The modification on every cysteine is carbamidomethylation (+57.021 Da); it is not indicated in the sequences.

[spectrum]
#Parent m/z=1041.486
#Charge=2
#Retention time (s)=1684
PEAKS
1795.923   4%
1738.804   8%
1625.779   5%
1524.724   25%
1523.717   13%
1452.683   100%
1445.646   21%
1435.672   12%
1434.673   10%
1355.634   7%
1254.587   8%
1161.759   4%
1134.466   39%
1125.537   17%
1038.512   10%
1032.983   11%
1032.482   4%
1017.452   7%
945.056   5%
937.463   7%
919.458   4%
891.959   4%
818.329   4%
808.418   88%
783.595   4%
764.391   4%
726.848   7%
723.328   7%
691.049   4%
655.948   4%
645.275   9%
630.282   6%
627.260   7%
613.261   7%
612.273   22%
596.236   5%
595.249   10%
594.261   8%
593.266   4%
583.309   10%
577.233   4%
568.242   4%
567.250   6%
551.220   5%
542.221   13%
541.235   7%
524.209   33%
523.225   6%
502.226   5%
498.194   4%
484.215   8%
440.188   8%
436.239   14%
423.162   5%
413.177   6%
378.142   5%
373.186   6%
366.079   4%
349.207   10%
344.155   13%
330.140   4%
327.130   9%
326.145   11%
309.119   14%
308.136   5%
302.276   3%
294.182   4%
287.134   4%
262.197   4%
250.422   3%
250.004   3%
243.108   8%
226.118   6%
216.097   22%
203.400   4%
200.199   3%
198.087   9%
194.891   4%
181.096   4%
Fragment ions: {"198.087": "b2-18", "216.097": "b2", "226.118": "int PQ", "243.108": "int QN", "287.134": "int NTA", "326.145": "b3-18", "327.130": "b3-17", "330.140": "int SQN", "344.155": "b3", "349.207": "y3", "373.186": "int PQF", "436.239": "y4", "440.188": "b4-18", "502.226": "int EPQF", "541.235": "b5-18", "542.221": "b5-17", "583.309": "y5", "612.273": "b6-18", "613.261": "b6-17", "630.282": "b6", "645.275": "int PTESTE", "726.848": "y13^2+", "808.418": "y7", "919.458": "y8-18", "937.463": "y8", "1032.482": "prec-18^2+", "1038.512": "y9", "1125.537": "y10", "1254.587": "y11", "1355.634": "y12", "1434.673": "y13-18", "1435.672": "y13-18 isotope", "1452.683": "y13", "1523.717": "y14", "1738.804": "y16"}
Rank 1: QSQNTAPTESTEPQFSTTK
Posterior probability: 99%
Modified residues: none
Calculated mass: 2080.9549 Da
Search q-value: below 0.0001
Protein: UBL3-like ubiquitin domain-containing protein (CTHT_0039510, G0S4A8)
Residues: 16-34
Protein's organism: Chaetomium thermophilum
Order not fixed by the main ion series: Q1-S2, N4-T5, P13-Q14, T17-K19

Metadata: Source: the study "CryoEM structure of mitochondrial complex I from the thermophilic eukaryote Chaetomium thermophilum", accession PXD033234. The sample was prepared from Thermochaetoides thermophila. Conditions of this sample: material: purified mitochondrial complex I. The sample was digested using trypsin. Spectra from Orbitrap Fusion Lumos, fragmentation method HCD.